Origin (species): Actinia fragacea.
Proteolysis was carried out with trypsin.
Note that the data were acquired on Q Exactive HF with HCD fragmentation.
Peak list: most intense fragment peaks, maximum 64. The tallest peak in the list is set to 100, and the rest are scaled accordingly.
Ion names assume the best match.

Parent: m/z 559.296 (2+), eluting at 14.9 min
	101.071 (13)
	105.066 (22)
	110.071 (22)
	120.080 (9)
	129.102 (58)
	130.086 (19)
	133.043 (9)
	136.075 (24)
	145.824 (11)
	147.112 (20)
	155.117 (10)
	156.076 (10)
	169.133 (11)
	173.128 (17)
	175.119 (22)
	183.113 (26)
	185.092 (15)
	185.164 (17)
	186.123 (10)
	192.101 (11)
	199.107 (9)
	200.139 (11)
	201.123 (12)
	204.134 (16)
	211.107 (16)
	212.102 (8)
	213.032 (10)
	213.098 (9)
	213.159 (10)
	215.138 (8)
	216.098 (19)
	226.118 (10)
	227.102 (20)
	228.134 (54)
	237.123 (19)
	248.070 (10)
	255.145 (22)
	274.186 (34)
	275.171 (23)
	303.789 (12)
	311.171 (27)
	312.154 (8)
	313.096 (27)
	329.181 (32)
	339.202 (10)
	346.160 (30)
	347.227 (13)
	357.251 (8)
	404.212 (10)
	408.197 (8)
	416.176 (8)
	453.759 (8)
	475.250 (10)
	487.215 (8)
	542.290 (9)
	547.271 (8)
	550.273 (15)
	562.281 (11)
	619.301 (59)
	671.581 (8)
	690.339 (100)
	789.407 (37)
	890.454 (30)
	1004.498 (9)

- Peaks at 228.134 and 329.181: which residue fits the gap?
  Observed 101.047, residue mass 101.048, matched to threonine (T).

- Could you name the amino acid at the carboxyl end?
  Lysine (K)

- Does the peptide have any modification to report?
  No, nothing to report.

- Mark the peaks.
  690.34 (y8) | 619.30 (y7) | 129.10 (y1-H2O) | 228.13 (b2) | 789.41 (y9) | 329.18 (b3) | 890.45 (y10) | 311.17 (b3-H2O) | 183.11 (internal TV-H2O) | 275.17 (y3) | 147.11 (y1) | 130.09 (y1-NH3) | 216.10 (internal NT) | 173.13 (internal TV-CO) | 211.11 (b2-NH3) | 204.13 (y2) | 201.12 (internal TV) | 200.14 (a2) | 562.28 (y6) | 186.12 (y2-H2O) | 404.21 (y4) | 475.25 (y5) | 1004.50 (y11) | 312.15 (b3-NH3)

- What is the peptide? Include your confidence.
  LNTVAGSAEAGK
Posterior probability: 0.99

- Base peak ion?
  The ion observed at m/z 690.339 is y8. It represents the last 8 residues (AGSAEAGK), charge 1+.

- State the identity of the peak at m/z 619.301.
  m/z 619.301: y7, the last 7 residues (GSAEAGK), charge 1+.

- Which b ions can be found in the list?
  b2 and b3.

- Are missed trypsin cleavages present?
  Missed sites: 0.